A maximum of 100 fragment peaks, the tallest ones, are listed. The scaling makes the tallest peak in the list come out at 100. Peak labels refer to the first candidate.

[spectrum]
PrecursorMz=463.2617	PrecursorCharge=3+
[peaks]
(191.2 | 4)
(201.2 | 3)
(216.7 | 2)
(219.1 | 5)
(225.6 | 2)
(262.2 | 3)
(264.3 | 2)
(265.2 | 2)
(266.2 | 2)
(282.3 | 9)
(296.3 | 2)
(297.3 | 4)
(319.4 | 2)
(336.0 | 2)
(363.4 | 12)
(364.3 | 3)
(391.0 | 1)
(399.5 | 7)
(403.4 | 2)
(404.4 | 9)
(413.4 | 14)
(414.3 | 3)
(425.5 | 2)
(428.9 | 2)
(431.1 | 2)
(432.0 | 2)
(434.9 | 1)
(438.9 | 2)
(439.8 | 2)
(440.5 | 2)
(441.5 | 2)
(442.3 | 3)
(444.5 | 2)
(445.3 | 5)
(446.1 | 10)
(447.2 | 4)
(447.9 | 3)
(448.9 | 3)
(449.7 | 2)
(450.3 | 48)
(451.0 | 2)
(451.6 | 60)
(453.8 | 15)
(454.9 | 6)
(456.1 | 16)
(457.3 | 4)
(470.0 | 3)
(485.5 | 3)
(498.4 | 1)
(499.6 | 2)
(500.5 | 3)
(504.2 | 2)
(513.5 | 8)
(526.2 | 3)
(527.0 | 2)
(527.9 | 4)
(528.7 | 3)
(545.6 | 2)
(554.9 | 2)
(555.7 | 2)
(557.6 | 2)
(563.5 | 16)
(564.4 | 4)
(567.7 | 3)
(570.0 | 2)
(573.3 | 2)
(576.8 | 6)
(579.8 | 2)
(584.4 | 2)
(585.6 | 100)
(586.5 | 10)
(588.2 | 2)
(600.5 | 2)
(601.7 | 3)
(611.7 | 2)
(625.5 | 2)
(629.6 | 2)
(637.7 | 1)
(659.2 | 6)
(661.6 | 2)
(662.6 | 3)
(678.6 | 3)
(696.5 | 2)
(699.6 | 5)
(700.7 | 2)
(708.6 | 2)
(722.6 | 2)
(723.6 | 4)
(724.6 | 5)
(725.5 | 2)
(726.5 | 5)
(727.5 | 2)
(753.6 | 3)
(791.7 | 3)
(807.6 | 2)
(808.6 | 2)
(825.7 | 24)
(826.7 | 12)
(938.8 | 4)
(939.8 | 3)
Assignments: 585.6 is y11++ | 450.3 is y4 | 825.7 is b8 | 563.5 is y5 | 413.4 is b8++ | 826.7 is b8 13C | 363.4 is y3 | 282.3 is y5++ | 404.4 is b8-H2O++ | 513.5 is b10++ | 726.5 is b7 | 938.8 is b9 | 564.4 is y5 13C | 500.5 is y9++ | 662.6 is y6 | 939.8 is b9 13C | 364.3 is y3 13C | 201.2 is b2-H2O | 470.0 is b9++ | 432.0 is y8++ | 727.5 is b7 13C
Sequence: AFGLHVTVISTSR (firm, 99%)
Modifications: none | Monoisotopic mass: 1386.7619 Da | Precursor mass error: +1.0 ppm | Share of listed intensity explained: 49% | Bonds covered: 7 of 12 | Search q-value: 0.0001 | Precursor neutral mass: 1386.763 Da | Order not fixed by the main ion series: A1-F2, G3-L4, V6-T7, T11-R13

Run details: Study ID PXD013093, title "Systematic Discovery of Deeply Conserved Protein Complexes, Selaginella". The biological material was derived from Selaginella moellendorffii. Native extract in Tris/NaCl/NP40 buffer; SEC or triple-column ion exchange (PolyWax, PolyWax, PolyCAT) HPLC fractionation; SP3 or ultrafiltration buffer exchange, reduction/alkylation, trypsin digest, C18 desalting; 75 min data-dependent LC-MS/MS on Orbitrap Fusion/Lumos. Recorded for this sample: run type: fraction series; material: green tissue; extract: native protein extract, size exclusion chromatography; fraction: SEC fraction 26. The protease used was trypsin. Instrument = Orbitrap Fusion Lumos. MS2 resolution: low (0.5 m/z tolerance).